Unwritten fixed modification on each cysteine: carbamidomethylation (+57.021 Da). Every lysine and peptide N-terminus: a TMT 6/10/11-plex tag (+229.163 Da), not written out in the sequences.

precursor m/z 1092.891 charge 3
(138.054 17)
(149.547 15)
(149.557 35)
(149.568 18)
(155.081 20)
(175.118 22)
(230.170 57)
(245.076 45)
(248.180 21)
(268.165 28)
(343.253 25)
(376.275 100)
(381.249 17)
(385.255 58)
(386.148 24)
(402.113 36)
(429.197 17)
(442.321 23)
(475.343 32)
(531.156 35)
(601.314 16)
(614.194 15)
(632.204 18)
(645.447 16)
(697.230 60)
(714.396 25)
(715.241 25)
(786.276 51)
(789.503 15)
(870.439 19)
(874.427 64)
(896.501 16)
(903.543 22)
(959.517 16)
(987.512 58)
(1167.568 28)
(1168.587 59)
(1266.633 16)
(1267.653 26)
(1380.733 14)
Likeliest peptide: DAQGLCIPCQAGEPGLLVGQINQQDPLR
Match probability: 90%
PTMs: only the fixed ones; Monoisotopic mass: 3275.6594 Da; Matched intensity: 33%; Precursor neutral mass: 3275.651 Da; Order not fixed by the main ion series: D1-G4, P8-I21, N22-D25, P26-L27
Peaks accounted for: 175.118 y(1)+, 230.170 intact tag, 268.165 int. PGL, 381.249 int. PGLL, 385.255 y(3)+, 386.148 int. PCQ, 601.314 b(4)+, 714.396 b(5)+, 870.439 y(7)+, 874.427 b(6)+, 959.517 a(7)+, 987.512 b(7)+

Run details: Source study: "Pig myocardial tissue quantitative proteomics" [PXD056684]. The sample comes from Sus scrofa domesticus. Conditions of this sample: strain: Large White; material: myocardial tissue. Digestion of the proteins employed trypsin. Fragment spectra were generated by HCD and measured on Orbitrap Fusion.